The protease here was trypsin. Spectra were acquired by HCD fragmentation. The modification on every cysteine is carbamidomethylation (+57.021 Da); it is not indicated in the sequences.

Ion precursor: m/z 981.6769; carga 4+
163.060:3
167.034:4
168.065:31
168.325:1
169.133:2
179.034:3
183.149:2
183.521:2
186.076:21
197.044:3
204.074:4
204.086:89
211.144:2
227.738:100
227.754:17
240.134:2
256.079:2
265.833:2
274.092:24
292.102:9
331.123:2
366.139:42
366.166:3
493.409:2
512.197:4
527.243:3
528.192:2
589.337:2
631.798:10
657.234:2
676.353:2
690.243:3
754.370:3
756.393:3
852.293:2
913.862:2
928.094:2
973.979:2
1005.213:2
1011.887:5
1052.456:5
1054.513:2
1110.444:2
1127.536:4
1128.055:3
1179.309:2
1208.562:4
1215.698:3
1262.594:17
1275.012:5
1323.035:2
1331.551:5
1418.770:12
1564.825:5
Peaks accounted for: y6 = 676.353; y9 = 1052.456; y11 = 1262.594; y11^2 = 631.798; b18^2 = 1011.887; b24^2 = 1275.012; b25^2 = 1331.551; b25-17^2 = 1323.035
Assignment: EGTCQLGDQCCYSHSPAAPVASGDIPITDCPETTTK - possible
Neutral mass: 3922.678 Da